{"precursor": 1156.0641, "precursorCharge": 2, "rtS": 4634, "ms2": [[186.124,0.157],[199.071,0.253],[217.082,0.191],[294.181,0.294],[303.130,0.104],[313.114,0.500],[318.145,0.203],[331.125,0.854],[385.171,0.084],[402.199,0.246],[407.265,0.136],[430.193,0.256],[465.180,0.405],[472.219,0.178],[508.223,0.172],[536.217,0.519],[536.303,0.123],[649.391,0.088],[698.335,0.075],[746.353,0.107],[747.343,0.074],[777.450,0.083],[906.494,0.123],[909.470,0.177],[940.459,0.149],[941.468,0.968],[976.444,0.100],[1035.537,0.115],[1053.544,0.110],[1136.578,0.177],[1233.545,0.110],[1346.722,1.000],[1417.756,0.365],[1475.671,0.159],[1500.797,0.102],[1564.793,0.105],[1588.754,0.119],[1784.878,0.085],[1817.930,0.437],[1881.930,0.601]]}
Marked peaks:
* 199.071 = b2-H2O
* 217.082 = b2
* 294.181 = y2
* 303.130 = a3
* 313.114 = b3-H2O
* 318.145 = internal PGY
* 331.125 = b3
* 402.199 = a4
* 407.265 = y3
* 430.193 = b4
* 465.180 = internal PGYM[+15.9949]
* 536.217 = internal PGYM[+15.9949]A
* 536.303 = y4
* 649.391 = y5
* 698.335 = internal PLTEEQ
* 777.450 = y6
* 906.494 = y7
* 909.470 = y16-CH4SO^2
* 941.468 = y16^2
* 1035.537 = y8
* 1136.578 = y9
* 1346.722 = y11
* 1417.756 = y12
* 1500.797 = y13-CH4SO
* 1564.793 = y13
* 1784.878 = y15
* 1817.930 = y16-CH4SO
* 1881.930 = y16
Sequence: DTNVPGYM[+15.9949]APLTEEQLEIFK, probability 0.99
Molecular formula: C103H159N23O35S
Theoretical neutral mass: 2310.1090 Da
Share of listed intensity explained: 85%
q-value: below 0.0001
From protein: DNA/RNA-binding protein Alba-like domain-containing protein (EHI_006070, C4M2P1)
Position in protein: 124-143
Taxon: Entamoeba histolytica
Neutral mass: 2310.114 Da

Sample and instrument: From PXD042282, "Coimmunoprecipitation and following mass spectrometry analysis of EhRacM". Source organism: Entamoeba histolytica HM-1:IMSS. Conditions of this sample: strain: HM-1:IMSS; material: trophozoites; genotype: HA-EhRacM overexpression; treatment: DSP crosslinking; medium: BIS medium; extract: anti-HA co-immunoprecipitation eluate. The sample was digested using trypsin. The measurements were made on Orbitrap Fusion Lumos.